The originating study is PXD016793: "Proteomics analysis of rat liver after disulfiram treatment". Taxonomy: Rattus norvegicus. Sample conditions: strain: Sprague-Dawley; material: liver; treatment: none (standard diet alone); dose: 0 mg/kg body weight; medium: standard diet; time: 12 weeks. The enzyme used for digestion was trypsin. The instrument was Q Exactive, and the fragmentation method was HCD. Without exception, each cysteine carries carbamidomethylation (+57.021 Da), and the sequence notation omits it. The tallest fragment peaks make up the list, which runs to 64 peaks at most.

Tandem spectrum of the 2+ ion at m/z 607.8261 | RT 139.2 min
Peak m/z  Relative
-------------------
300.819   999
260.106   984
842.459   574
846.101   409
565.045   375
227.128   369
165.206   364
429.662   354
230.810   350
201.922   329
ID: AMGLPEDLIQK
Est. probability: 0.60
Peak identities: 260.106 b3, 842.459 y7